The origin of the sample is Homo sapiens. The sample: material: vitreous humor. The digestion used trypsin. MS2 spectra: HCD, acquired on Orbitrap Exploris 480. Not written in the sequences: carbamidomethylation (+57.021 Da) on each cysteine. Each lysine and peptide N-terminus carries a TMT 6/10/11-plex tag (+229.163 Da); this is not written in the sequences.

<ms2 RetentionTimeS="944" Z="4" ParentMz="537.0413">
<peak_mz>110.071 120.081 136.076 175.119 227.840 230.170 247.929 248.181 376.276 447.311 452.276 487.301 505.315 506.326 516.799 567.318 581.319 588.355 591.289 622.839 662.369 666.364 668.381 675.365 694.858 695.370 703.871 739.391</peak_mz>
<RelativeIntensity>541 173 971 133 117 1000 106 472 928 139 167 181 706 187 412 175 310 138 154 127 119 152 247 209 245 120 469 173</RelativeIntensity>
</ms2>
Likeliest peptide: KGVCEETSGAYEK
Probability correct: 0.99
Modifications: only the fixed ones; Formula: C84[13C]12H156N19[15N]3O30S; Precursor error: -1.4 ppm; Matched intensity: 69%; Bond coverage: 8 of 12; Protein: Protein AMBP (AMBP, P02760); Organism: Homo sapiens; Observed mass: 2144.136 Da
Peak labels: 230.170 intact tag; 136.076 immonium Y; 376.276 y1; 505.315 y2; 703.871 b9^2+; 516.799 b5^2+; 581.319 b6^2+; 668.381 y3; 694.858 b9-18^2+; 675.365 b8^2+; 487.301 y2-18; 739.391 b10^2+; 452.276 b4^2+; 622.839 b7-18^2+